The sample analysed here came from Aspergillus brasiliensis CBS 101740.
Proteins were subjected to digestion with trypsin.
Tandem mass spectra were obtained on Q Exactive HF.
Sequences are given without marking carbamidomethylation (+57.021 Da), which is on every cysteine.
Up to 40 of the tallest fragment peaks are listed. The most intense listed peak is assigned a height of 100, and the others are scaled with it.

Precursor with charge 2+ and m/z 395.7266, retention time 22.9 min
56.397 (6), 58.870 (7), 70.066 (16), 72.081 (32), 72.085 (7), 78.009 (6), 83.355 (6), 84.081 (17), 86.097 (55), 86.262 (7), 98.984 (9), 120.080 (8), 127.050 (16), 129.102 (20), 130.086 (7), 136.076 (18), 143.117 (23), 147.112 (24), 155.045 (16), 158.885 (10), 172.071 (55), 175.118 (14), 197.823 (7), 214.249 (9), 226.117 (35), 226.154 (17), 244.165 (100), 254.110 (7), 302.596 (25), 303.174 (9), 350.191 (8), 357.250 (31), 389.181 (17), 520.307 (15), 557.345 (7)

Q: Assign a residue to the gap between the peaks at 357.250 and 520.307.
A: The spacing of 163.057 matches tyrosine (Y), whose residue mass is 163.063.

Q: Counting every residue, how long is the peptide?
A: The peptide has 7 residues.

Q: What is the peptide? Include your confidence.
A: {"GNVYLPK": 0.99}

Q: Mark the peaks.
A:
y1 147.11
y2 244.17
y3 357.25
y4 520.31
b2 172.07
y1-H2O 129.10
y1-NH3 130.09
y2-H2O 226.15
b2-NH3 155.05
b3-NH3 254.11
imm P 70.07
imm V 72.08
imm K-NH3 84.08
imm L/I 86.10
imm Y 136.08

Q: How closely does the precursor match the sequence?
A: m/z (calc) = 395.7265; error = +0.2 ppm.

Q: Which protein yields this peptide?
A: Xaa-Pro dipeptidyl-peptidase C-terminal domain-containing protein (ASPBRDRAFT_39116, A0A1L9UYB3), residues 36 to 42.

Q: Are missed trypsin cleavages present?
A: Count: 0.